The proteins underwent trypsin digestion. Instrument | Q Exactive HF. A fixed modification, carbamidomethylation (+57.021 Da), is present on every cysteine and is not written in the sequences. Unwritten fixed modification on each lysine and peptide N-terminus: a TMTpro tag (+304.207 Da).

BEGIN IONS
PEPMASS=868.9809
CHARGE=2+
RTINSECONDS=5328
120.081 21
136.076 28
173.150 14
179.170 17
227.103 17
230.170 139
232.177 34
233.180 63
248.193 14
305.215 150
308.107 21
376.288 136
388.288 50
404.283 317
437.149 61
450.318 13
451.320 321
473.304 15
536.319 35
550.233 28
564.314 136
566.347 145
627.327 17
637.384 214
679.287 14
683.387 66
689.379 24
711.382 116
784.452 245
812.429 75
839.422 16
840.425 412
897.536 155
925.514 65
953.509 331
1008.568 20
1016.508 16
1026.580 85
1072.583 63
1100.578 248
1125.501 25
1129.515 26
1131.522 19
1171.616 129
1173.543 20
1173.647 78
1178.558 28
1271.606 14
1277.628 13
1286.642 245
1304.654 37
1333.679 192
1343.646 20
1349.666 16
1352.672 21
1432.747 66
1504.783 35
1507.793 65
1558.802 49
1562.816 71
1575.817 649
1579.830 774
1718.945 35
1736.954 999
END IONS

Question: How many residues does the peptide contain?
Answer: 9 amino acid residues.

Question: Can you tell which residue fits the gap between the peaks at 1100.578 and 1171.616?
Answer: For a gap of 71.038, the match is alanine (A), with residue mass 71.037.

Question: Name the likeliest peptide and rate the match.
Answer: VCFELFADK (99%)

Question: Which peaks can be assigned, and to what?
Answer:
mz,ion
120.08,imm F
305.22,tag ion
308.11,internal CF
376.29,a1
404.28,b1
437.15,internal CFE
451.32,y1
536.32,a2
550.23,internal CFEL
564.31,b2
566.35,y2
637.38,y3
683.39,a3
711.38,b3
784.45,y4
812.43,a4
840.43,b4
897.54,y5
925.51,a5
953.51,b5
1008.57,y6-H2O
1026.58,y6
1072.58,a6
1100.58,b6
1171.62,b7
1173.65,y7
1286.64,b8
1333.68,y8
1736.95,prec

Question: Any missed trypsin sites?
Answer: Missed cleavages: none.

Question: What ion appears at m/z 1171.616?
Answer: The signal at m/z 1171.616 corresponds to b7, namely the first 7 residues (VCFELFA), charge 1+.

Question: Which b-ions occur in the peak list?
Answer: b1, b2, b3, b4, b5, b6, b7 and b8.

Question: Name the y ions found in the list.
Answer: y1, y2, y3, y4, y5, y6, y7 and y8.